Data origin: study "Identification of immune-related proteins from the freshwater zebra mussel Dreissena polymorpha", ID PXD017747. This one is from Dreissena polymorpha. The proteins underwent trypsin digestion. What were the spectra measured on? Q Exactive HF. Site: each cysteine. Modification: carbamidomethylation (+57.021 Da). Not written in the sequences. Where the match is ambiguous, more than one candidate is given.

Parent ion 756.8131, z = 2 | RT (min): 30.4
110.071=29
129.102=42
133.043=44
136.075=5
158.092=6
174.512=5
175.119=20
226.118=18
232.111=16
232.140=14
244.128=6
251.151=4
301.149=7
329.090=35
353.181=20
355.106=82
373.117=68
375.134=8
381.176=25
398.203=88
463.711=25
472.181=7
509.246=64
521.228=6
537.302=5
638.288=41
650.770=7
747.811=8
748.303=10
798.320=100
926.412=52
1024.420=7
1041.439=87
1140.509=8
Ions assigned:
y7	798.320
y9	1041.439
b3-H2O	355.106
b3	373.117
y5	509.246
y8	926.412
immonium C(cam)	133.043
y6	638.288
y8++	463.711
y1	175.119
y2	232.140
prec-NH3++	748.303
int(CVD)	375.134
prec-H2O++	747.811
y10	1140.509
y9-NH3	1024.420
y11++	650.770
b4	472.181
y1-NH3	158.092
int(DK)	244.128
y9++	521.228
immonium Y	136.075
Sequences that fit:
1) (-17.03)-QTCVDKCEGGYGR: 0.99
Calculated mass: 1511.6133 Da; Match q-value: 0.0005; Protein match: Apple domain-containing protein (DPMN_062230, A0A9D4C9F4); Residues whose order the peaks leave open: Q1-T2, G9-Y11